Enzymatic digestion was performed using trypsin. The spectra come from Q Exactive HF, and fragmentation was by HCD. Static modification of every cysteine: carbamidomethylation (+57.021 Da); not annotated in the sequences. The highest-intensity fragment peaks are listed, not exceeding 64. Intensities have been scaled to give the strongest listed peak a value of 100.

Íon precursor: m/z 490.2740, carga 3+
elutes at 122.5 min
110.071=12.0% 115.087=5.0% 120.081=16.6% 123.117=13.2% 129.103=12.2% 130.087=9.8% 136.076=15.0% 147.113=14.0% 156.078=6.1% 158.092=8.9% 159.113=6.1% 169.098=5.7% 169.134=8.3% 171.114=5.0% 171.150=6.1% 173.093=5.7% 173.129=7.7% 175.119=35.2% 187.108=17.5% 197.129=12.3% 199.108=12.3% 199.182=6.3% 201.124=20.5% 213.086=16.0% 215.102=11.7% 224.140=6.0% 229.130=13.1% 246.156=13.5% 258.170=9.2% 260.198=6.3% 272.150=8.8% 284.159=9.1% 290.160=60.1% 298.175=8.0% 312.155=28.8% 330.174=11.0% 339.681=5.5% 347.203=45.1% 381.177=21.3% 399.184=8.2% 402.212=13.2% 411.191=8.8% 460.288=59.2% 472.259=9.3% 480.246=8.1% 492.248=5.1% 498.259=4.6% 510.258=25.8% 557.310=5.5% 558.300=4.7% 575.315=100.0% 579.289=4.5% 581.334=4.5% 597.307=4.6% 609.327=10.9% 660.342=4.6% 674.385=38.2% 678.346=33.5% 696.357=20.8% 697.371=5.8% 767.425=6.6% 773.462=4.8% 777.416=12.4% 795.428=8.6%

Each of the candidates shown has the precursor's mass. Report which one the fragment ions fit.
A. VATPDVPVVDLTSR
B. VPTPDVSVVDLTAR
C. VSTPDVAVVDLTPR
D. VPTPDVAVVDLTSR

VPTPDVSVVDLTAR, labeled B.

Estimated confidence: 99%
Annotated peaks: 158.092 [y1-17], 159.113 [int. VS-28], 169.098 [int. VS-18], 169.134 [a2], 171.114 [int. PT-28], 173.093 [int. TA], 175.119 [y1], 187.108 [int. VS], 197.129 [b2], 199.108 [int. PT], 213.086 [int. PD], 215.102 [int. DV], 229.130 [y2-17], 246.156 [y2], 298.175 [b3], 312.155 [int. PDV], 330.174 [y3-17], 347.203 [y3], 411.191 [int. PTPD], 460.288 [y4], 492.248 [b5-18], 498.259 [int. PDVSV], 510.258 [b5], 557.310 [y5-18], 575.315 [y5], 581.334 [a6], 609.327 [b6], 674.385 [y6], 678.346 [b7-18], 696.357 [b7], 777.416 [b8-18], 795.428 [b8]